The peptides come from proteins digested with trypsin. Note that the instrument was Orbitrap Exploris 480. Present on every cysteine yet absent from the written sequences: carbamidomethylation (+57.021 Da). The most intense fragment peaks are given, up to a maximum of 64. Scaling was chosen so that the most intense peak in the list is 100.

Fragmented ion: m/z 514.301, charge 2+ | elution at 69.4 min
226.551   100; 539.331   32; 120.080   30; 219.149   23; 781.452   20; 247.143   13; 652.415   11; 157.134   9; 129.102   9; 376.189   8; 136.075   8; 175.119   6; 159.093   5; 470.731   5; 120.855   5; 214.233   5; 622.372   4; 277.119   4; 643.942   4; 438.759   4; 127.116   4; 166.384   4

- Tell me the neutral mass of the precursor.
  Computed: 1026.587 Da. Method: (m/z − 1.00728) × 2.

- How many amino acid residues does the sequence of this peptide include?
  9 amino acid residues.

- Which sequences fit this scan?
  {"VFEIPLGPR": "99%"}

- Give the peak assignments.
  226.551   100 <none>; 539.331   32 <y(5)>; 120.080   30 <imm F>; 219.149   23 <a(2)>; 781.452   20 <y(7)>; 247.143   13 <b(2)>; 652.415   11 <y(6)>; 157.134   9 <none>; 129.102   9 <none>; 376.189   8 <b(3)>; 136.075   8 <none>; 175.119   6 <y(1)>; 159.093   5 <none>; 470.731   5 <none>; 120.855   5 <none>; 214.233   5 <none>; 622.372   4 <none>; 277.119   4 <internal FE>; 643.942   4 <none>; 438.759   4 <none>; 127.116   4 <none>; 166.384   4 <none>

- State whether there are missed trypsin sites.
  Count: 0.